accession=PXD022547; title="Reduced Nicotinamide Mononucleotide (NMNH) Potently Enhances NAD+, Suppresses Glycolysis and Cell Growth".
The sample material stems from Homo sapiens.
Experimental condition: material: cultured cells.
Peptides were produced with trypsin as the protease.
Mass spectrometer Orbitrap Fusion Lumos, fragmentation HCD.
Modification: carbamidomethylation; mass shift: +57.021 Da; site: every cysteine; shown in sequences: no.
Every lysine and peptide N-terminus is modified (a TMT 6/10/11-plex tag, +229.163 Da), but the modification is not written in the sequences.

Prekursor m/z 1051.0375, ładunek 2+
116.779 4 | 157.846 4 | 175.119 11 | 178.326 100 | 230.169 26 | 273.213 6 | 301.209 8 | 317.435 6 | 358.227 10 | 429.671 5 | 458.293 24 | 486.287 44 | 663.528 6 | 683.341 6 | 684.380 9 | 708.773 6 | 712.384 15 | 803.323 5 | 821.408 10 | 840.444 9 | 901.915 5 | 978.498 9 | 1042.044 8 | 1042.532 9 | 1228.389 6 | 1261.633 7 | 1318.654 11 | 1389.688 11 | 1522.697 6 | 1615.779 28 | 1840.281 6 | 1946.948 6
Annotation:
175.12,y1 +R
978.50,y9
1261.63,y11 +PW
1318.65,y12 +G
1389.69,y13 +A
1615.78,y15 +PE
301.21,b1 +A
358.23,b2 +G
486.29,b3 +Q
712.38,b5 +PE
840.44,b7 +AG
273.21,a1
458.29,a3
1042.04,precursor-18^2+
1042.53,precursor-17^2+
230.17,cleaved tag
Peptide: AGQPEAGPWSCSGVILSR
Confidence: probable
Modifications: only the fixed ones
Formula: C88[13C]4H146N25[15N]O28S
Calculated mass: 2100.0625 Da
Share of listed intensity explained: 55%
Backbone bonds with an ion: 8 of 17
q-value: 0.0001
Protein: Peroxisomal leader peptide-processing protease (TYSND1, Q2T9J0)
Protein positions: 24-41